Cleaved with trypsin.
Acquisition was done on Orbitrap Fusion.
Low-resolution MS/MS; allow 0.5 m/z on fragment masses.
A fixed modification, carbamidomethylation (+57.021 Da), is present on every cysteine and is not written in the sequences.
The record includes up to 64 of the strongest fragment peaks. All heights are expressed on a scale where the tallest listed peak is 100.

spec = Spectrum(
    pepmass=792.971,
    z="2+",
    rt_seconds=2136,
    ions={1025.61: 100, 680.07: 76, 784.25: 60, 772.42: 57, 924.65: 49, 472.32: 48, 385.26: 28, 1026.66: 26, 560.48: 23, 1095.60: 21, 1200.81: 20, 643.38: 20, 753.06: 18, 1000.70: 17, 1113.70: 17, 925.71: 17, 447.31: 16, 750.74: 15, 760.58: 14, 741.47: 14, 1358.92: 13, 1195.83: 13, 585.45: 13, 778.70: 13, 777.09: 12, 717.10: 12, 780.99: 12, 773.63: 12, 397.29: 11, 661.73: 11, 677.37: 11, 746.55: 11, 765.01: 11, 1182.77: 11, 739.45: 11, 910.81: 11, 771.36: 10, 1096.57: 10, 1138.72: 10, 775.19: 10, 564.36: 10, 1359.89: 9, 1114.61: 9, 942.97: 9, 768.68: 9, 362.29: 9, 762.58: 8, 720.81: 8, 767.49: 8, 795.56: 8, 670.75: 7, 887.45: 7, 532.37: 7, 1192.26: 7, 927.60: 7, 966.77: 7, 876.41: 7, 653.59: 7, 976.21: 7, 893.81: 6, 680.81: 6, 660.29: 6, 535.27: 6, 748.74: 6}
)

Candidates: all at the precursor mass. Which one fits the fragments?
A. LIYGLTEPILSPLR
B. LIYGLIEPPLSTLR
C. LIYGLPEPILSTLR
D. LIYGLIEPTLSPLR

Candidate A: LIYGLTEPILSPLR. Match counts for b and y ions: 17 for A, 7 for B, 7 for C and 13 for D.

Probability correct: 99%
Matched peaks: 362.29 (a3), 385.26 (y3), 447.31 (b4), 472.32 (y4), 532.37 (a5), 560.48 (b5), 585.45 (y5), 643.38 (b6-18), 680.07 (y12^2+), 772.42 (b7-18), 784.25 (precursor-18^2+), 795.56 (y7), 887.45 (b8), 924.65 (y8), 925.71 (y8 13C), 1000.70 (b9), 1025.61 (y9), 1026.66 (y9 13C), 1113.70 (b10), 1114.61 (b10 13C), 1138.72 (y10), 1182.77 (b11-18), 1195.83 (y11), 1200.81 (b11), 1358.92 (y12), 1359.89 (y12 13C)